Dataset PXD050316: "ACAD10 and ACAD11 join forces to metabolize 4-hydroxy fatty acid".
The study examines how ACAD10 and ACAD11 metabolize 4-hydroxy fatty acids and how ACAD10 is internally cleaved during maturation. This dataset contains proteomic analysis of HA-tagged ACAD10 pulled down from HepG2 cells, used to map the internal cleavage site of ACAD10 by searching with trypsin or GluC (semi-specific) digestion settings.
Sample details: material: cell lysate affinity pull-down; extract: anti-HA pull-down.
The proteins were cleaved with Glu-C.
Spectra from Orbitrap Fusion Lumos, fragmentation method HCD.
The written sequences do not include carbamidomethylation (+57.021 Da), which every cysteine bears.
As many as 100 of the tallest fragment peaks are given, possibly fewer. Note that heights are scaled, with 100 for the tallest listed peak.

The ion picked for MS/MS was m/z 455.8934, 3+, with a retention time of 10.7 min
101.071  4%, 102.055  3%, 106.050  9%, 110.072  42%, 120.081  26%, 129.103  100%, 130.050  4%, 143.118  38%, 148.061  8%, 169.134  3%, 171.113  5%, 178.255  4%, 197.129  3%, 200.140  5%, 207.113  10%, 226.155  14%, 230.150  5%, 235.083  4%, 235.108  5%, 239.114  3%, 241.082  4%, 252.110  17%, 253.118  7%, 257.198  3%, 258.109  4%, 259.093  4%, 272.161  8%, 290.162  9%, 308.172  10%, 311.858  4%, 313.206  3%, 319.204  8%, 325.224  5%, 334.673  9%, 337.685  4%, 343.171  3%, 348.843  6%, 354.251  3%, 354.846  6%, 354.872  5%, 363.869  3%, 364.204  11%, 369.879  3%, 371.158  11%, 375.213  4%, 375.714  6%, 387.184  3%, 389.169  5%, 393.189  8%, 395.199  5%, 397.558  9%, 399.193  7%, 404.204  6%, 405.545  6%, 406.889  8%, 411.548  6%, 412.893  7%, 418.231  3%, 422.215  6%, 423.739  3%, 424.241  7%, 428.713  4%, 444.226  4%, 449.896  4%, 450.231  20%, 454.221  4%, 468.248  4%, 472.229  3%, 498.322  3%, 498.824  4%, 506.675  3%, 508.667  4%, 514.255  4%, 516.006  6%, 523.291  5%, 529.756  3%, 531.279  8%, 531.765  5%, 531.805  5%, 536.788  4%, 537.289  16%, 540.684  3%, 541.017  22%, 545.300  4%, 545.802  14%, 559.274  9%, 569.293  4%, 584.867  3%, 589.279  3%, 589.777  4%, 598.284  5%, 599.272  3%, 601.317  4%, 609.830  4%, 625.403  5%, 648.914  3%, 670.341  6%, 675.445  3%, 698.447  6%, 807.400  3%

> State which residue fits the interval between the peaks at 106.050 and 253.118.
With a residue mass of 147.068, phenylalanine (F) matches the gap of 147.068.

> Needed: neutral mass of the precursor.
(m/z − 1.00728) × 3 = 1364.658 Da.

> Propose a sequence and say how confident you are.
GLHNHHTTKSFS
Estimated confidence: 0.99
Other possibilities: -

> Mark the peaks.
106.05,y1+
253.12,y2+
468.25,y4+
569.29,y5+
670.34,y6+
807.40,y7+
404.20,y7++
529.76,y9++
598.28,y10++
171.11,b2+
308.17,b3+
422.22,b4+
559.27,b5+
399.19,b7++
235.11,y2-H2O+
450.23,y4-H2O+
395.20,y7-H2O++
589.28,y10-H2O++
589.78,y10-NH3++
290.16,b3-H2O+
143.12,a2+
531.28,a5+
389.17,HNH internal
418.23,TTKS internal
110.07,immonium H
120.08,immonium F

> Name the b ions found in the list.
b2, b3, b4, b5 and b7.